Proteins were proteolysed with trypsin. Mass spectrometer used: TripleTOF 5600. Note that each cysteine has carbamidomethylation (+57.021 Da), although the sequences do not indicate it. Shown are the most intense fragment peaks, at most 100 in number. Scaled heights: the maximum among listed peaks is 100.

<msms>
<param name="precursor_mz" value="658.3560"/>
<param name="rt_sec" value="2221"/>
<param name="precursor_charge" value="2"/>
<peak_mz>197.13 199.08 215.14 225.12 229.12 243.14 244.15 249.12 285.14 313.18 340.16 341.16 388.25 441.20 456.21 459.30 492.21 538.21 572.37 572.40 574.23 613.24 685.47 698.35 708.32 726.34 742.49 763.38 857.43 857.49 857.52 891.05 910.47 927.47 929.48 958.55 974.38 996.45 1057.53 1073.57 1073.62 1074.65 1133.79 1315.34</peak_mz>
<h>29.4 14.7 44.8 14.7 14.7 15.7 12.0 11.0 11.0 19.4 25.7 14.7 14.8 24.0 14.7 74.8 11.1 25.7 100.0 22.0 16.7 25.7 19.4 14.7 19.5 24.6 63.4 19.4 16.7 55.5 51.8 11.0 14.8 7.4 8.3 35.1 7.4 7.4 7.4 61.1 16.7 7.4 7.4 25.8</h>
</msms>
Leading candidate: ELDTDGIIAQIK (secure, 99%)
Mods: none | Calculated mass: 1314.7031 Da | Mass error: -4.3 ppm | Backbone bonds with an ion: 8 of 11 | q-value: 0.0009 | Order not shown by the fragments: E1-L2, Q10-K12
Ion assignments:
* 215.14 = a2
* 225.12 = b2-H2O
* 229.12 = internal-LD
* 340.16 = b3-H2O
* 388.25 = y3
* 441.20 = b4-H2O
* 459.30 = y4
* 572.37 = y5
* 574.23 = b5
* 613.24 = b6-H2O
* 685.47 = y6
* 726.34 = b7-H2O
* 742.49 = y7
* 857.43 = b8
* 857.52 = y8
* 958.55 = y9
* 1073.57 = y10